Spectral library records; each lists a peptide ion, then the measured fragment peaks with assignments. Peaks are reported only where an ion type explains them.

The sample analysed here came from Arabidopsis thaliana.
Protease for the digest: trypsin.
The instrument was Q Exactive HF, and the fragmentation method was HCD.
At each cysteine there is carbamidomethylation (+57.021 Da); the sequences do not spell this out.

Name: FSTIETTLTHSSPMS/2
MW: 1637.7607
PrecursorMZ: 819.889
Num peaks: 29
187.14 419 internal-TI-28
197.13 127 internal-TI-18
201.11 322 internal-PM-28
207.11 217 a2
215.14 213 internal-TI
217.10 263 b2-18
229.10 378 internal-PM
235.11 178 b2
237.09 110 y2
239.11 80 internal-TH
243.13 112 internal-IE
316.13 79 y3-18
318.15 999 b3-18
334.14 562 y3
336.16 185 b3
344.18 78 internal-TIE
421.17 80 y4
431.23 156 b4-18
645.27 294 y6
746.31 280 y7
859.40 162 y8
960.45 234 y9
1061.49 464 y10
1172.53 234 y11-18
1190.54 550 y11
1287.62 221 b12-18
1303.62 165 y12
1305.63 141 b12
1404.67 86 y13
Estimated confidence: secure, 99%

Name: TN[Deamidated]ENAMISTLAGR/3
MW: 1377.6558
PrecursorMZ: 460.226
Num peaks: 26
158.09 169 y1-17
175.12 434 y1
187.14 251 internal-TL-28
189.09 74 a2
199.07 119 b2-18
201.12 156 internal-IS
215.11 82 y2-17
215.14 126 internal-TL
217.08 118 b2
232.14 192 y2
286.15 115 y3-17
303.18 750 y3
317.13 85 internal-NAM
359.12 93 internal-N[Deamidated]EN
416.26 611 y4
430.16 97 internal-N[Deamidated]ENA
513.19 190 b5-18
514.18 153 b5-17
517.31 493 y5
531.20 272 b5
604.34 999 y6
644.23 218 b6-18
645.22 107 b6-17
662.24 210 b6
717.43 246 y7
775.33 63 b7
Estimated confidence: probable, 95%